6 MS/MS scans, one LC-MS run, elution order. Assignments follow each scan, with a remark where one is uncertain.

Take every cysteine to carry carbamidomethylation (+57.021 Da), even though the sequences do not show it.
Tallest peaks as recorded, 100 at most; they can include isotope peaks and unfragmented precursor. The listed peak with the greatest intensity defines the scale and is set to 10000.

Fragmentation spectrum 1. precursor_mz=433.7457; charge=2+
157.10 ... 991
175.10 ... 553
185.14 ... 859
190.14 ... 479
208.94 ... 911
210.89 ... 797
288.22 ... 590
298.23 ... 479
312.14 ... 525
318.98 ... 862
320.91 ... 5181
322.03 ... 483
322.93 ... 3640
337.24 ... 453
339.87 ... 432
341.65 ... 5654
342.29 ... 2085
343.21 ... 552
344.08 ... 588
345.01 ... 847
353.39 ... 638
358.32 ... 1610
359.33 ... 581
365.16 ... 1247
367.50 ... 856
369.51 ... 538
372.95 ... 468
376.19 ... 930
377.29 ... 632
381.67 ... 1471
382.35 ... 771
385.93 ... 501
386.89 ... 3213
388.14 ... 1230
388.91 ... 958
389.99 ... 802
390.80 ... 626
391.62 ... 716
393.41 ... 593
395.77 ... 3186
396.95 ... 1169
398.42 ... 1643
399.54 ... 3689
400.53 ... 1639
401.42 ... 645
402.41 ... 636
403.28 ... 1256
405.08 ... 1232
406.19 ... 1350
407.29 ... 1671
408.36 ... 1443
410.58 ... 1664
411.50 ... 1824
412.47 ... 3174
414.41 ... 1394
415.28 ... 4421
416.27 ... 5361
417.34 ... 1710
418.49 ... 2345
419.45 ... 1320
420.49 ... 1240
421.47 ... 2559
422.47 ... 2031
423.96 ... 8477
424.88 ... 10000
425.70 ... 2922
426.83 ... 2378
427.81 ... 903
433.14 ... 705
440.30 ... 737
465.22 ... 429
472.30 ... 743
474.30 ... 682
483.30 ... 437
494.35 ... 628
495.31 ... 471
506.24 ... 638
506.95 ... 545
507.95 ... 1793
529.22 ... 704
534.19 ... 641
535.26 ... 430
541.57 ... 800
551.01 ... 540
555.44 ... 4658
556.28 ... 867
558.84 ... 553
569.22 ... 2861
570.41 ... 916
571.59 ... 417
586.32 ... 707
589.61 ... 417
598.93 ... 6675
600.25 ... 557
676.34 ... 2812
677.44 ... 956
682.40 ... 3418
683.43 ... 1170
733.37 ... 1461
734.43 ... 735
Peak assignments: y1 at 175.10; y2 at 312.14; y3 at 440.30; y4 at 569.22; y5 at 682.40; y5++ at 341.65; y6++ at 398.42; b2 at 185.14; b3 at 298.23; b5 at 555.44; a2 or y1-H2O at 157.10; precursor-H2O++ at 424.88; b5 M+1 at 556.28; y4 M+1 at 570.41; y5 M+1 at 683.43
Rank 1: AIIEQHR
Posterior probability: 0.95

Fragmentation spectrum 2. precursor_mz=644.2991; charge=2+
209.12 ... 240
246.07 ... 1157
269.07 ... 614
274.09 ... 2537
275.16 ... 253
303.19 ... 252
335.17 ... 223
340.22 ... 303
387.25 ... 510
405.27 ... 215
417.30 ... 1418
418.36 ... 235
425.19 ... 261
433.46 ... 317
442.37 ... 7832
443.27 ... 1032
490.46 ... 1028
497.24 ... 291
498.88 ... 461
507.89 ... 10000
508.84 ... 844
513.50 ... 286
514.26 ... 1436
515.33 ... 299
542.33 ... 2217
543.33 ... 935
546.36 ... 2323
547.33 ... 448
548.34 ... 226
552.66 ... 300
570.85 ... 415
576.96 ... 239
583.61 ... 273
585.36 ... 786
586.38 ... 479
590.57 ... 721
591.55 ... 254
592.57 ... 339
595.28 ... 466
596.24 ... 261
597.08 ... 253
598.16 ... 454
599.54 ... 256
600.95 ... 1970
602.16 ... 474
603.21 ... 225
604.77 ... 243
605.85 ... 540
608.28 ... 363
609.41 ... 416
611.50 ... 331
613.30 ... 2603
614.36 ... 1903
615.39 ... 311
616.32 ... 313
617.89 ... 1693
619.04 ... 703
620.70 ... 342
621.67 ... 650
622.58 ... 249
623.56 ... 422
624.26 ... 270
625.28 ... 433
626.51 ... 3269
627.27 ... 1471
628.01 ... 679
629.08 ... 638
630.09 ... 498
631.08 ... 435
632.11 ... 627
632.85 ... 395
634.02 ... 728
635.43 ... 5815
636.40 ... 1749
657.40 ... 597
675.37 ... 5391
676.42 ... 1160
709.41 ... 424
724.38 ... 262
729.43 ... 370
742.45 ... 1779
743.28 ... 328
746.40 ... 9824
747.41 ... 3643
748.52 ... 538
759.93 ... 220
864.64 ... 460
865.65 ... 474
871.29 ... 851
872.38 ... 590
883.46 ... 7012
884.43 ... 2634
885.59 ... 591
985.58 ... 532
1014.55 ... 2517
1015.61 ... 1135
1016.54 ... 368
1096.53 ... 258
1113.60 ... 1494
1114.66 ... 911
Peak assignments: y2 at 303.19; y3 at 417.30; y4 at 546.36; y5 at 675.37; y6 at 746.40; y7 at 883.46; y7++ at 442.37; y8 at 1014.55; y8++ at 507.89; y9++ at 600.95; b2 at 274.09; b3 at 405.27; b4 at 542.33; b5 at 613.30; b6 at 742.45; b7 at 871.29; b9 at 1113.60; y5-H2O at 657.40; y6-NH3 at 729.43; b3-H2O at 387.25; b5-H2O at 595.28; b6-H2O at 724.38; b9-NH3 at 1096.53; a2 at 246.07; a4 at 514.26; precursor-H2O++ at 635.43; y3 M+1 at 418.36; b4 M+1 at 543.33; y4 M+1 at 547.33; y5 M+1 at 676.42; b6 M+1 at 743.28; y6 M+1 at 747.41; b7 M+1 at 872.38; y7 M+1 at 884.43; y8 M+1 at 1015.61; b9 M+1 at 1114.66
Rank 1: SWMHAEENKR
Posterior probability: 0.99

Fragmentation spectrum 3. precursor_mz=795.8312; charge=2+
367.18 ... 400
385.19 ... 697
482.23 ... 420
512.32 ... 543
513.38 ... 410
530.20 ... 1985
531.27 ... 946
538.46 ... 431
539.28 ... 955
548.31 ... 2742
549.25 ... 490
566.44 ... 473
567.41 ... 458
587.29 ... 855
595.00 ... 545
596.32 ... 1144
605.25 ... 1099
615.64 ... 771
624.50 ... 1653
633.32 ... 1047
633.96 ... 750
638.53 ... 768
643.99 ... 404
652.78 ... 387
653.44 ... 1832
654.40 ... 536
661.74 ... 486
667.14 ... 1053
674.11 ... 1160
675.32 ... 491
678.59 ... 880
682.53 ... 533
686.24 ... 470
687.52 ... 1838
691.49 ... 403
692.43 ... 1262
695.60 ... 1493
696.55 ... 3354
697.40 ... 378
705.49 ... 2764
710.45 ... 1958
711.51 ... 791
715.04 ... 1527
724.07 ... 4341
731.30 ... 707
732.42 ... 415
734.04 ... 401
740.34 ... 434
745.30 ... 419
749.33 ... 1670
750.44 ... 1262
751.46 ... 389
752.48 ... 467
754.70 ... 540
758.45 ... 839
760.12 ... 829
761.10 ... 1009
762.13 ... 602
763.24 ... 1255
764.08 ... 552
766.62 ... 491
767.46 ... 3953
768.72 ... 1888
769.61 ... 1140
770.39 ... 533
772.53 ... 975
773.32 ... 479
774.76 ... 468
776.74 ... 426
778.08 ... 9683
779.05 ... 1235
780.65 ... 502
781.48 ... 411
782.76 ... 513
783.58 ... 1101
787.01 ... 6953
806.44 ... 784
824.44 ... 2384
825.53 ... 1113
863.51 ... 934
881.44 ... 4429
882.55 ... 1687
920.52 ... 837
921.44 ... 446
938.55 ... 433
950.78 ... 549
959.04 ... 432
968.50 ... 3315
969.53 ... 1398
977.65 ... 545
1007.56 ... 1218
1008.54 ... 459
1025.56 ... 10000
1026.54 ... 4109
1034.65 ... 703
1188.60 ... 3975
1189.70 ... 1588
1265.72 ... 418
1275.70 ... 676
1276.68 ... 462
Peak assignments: no assignments
Rank 1: not identified

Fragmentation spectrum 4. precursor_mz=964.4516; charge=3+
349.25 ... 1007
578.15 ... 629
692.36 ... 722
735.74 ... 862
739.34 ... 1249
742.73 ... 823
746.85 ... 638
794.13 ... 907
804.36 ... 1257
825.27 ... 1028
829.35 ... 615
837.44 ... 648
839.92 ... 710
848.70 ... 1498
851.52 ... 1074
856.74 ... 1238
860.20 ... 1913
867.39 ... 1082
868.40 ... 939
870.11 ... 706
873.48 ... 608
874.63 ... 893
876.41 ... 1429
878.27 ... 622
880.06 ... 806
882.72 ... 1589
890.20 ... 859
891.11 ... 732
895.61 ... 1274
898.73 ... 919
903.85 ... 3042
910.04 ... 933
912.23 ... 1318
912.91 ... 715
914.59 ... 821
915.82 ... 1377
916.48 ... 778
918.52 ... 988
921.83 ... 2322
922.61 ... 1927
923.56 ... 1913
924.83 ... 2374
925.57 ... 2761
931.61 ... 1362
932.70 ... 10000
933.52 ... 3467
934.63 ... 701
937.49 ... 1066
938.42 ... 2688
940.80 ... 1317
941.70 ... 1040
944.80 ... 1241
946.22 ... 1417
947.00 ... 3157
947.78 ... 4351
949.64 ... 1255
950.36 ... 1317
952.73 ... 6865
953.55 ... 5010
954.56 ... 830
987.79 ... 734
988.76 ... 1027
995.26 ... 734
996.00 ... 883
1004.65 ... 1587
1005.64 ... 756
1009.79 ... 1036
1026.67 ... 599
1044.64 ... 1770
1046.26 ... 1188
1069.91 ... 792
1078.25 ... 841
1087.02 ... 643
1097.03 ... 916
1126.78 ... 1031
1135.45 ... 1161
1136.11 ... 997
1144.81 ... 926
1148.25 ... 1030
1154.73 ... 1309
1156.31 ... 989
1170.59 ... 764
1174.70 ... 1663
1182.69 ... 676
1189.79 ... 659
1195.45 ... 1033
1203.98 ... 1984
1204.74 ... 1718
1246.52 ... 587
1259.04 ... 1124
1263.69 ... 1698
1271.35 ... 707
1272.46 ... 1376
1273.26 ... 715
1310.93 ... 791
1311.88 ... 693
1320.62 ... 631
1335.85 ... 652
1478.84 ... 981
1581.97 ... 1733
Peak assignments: y3 at 349.25; y9 at 1044.64; y15++ at 878.27; y16++ at 921.83; y21++ at 1246.52; b14++ at 860.20; b15++ at 924.83; b16++ at 952.73; b17++ at 1009.79; b18++ at 1078.25; b19++ at 1135.45; b20++ at 1203.98; b21++ at 1272.46; y16-H2O++ at 912.91
Rank 1: NWVERNSYSCSVVHEGLHNHHTTK
Posterior probability: 0.99

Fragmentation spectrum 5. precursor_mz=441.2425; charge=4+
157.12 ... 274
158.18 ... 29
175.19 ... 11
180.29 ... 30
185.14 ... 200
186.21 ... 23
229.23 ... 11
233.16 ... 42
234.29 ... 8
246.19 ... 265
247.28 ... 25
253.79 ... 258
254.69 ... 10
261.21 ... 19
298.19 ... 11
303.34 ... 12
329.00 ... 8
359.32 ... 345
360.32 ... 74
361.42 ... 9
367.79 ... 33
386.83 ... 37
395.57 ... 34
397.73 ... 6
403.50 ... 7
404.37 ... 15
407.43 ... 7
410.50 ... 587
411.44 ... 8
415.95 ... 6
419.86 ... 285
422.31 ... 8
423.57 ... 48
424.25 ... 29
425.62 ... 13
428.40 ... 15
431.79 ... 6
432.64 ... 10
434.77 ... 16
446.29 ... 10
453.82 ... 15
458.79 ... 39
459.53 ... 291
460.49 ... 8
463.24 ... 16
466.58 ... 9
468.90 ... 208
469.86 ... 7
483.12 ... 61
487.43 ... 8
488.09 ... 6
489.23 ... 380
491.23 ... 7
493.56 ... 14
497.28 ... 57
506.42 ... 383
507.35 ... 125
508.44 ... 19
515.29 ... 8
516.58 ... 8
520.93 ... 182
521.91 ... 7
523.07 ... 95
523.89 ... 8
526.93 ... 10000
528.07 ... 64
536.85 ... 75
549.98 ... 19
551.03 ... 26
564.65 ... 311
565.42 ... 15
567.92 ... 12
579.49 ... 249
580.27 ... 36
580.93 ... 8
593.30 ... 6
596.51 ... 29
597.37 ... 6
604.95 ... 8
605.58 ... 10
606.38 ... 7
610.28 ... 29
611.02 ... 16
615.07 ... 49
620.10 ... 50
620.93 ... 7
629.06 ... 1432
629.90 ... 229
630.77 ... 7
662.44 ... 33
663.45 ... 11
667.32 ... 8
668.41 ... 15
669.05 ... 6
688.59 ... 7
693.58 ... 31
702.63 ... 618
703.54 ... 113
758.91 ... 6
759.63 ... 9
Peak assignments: y2 at 246.19; y3 at 359.32; y4 at 506.42; y4++ at 253.79; y13+++ at 526.93; y14+++ at 564.65; b2 at 185.14; b10++ at 579.49; b11++ at 629.06; b12++ at 702.63; y3 M+1 at 360.32; y4 M+1 at 507.35
Rank 1: AIIEQHRHDGVFIAR
Posterior probability: 0.99

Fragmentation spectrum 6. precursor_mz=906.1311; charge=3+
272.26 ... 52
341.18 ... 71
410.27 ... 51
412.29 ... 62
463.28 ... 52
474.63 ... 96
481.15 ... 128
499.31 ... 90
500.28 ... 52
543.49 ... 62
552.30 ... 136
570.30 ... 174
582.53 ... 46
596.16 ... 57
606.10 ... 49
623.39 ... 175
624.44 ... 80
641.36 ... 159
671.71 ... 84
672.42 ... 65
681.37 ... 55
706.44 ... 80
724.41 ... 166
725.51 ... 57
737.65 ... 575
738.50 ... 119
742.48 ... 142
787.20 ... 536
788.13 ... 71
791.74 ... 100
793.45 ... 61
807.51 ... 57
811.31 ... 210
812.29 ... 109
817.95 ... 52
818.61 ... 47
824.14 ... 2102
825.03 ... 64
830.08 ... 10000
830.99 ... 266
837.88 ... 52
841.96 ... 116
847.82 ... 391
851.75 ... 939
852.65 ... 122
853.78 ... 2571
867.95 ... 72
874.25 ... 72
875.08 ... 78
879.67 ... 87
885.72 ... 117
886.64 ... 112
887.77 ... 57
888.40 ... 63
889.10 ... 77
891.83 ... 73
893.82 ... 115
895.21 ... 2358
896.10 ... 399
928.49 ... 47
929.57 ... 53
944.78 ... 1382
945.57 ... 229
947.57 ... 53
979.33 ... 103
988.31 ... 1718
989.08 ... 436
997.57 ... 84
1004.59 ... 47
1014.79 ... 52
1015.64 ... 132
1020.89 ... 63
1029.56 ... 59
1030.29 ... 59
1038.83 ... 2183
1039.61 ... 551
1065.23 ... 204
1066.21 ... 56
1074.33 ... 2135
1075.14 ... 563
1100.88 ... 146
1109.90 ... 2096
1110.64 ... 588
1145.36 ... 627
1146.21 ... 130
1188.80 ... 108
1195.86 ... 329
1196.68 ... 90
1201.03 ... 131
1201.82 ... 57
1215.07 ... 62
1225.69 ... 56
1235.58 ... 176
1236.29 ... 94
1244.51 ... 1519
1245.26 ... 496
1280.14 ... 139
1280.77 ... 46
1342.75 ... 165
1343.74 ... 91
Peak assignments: y14++ at 737.65; y15++ at 787.20; y16++ at 851.75; y17++ at 895.21; y18++ at 944.78; y19++ at 988.31; y20++ at 1038.83; y21++ at 1074.33; y22++ at 1109.90; y23++ at 1145.36; y24++ at 1195.86; y25++ at 1244.51; y25+++ at 830.08; y26+++ at 853.78; y21-H2O++ at 1065.23; b10-H2O at 811.31; y25-H2O+++ or y25-NH3+++ at 824.14; b10-H2O M+1 at 812.29
Rank 1: SAAPTAAATSVSEVPSVAGDSTTDVRLR
Posterior probability: 0.90

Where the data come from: The sample derives from Chlamydomonas reinhardtii. Sample conditions: material: cells; extract: anti-FLAG co-immunoprecipitate, gel band, in-gel trypsin digest. Protease for the digest: trypsin. Precursors were fragmented using CID; instrument: LTQ Orbitrap. Low-resolution MS/MS; allow 0.5 m/z on fragment masses.